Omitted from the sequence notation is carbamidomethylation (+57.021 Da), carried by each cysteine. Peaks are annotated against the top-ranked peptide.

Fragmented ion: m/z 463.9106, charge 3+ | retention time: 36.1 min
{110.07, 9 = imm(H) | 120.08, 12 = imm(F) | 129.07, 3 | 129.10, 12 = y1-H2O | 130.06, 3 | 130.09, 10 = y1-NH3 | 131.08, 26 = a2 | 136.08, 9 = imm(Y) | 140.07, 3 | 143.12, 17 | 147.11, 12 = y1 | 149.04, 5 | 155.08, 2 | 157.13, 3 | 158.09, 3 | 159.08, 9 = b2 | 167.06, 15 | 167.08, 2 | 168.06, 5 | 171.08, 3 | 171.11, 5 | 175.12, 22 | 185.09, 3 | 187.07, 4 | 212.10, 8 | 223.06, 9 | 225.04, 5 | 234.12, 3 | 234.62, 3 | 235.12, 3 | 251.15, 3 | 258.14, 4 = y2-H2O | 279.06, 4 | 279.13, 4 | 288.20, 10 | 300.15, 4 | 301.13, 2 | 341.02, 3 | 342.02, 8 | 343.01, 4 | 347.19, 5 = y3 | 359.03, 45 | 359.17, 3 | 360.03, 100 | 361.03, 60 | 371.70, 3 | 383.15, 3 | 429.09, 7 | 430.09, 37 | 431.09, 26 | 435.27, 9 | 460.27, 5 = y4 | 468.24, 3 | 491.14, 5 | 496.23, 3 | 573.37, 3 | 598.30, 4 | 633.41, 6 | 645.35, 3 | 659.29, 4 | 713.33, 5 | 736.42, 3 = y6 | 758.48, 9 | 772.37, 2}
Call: SAPNFHYLLAEK, 0.99
Chemical formula: C65H96N16O18 | Theoretical neutral mass: 1388.7089 Da | Measured neutral mass: 1388.710 Da

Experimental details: The proteins underwent trypsin digestion. Fragmentation was carried out by HCD, with Q Exactive as the instrument.